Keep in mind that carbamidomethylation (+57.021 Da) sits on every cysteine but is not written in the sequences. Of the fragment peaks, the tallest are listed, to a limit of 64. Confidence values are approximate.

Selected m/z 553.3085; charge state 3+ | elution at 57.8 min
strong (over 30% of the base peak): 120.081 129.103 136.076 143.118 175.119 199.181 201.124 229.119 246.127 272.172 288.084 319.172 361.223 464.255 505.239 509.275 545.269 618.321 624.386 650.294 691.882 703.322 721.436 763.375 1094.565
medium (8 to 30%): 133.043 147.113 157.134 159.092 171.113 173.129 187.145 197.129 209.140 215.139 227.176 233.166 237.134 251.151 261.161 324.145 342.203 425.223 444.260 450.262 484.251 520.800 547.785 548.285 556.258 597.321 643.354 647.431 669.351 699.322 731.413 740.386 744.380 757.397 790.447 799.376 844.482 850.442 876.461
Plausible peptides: {"ITLHVPEHLIADGSR": 0.99}
PTMs: none
Calculated mass: 1656.8948 Da
Precursor mass error: +5.4 ppm
Matched intensity: 21%
Bond coverage: 9 of 14
Protein: Astrotactin-1 (Astn1, Q61137)
Protein positions: 412-426
Stretches of unproven order: I1-T2, L3-H4, P6-E7, A11-D12, G13-S14
Assigned peaks:
| m/z | ion |
|---|---|
| 618.321 | y6+ |
| 175.119 | y1+ |
| 464.255 | b8++ |
| 1094.565 | y10+ |
| 505.239 | y5+ |
| 319.172 | y3+ |
| 731.413 | y7+ |
| 197.129 | b2-H2O+ |
| 187.145 | a2+ |
| 597.321 | y11++ |
| 548.285 | y10++ iso1 |
| 215.139 | b2+ |
| 520.800 | b9++ |
| 790.447 | b7+ |
| 547.785 | y10++ |

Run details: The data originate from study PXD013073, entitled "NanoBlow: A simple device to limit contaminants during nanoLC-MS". The sample was prepared from Mus musculus. The sample: material: brain tryptic digest; dose: 100 ng peptide injected. Proteins were cut into peptides with trypsin. Instrument used: Q Exactive. Fragmentation used: HCD.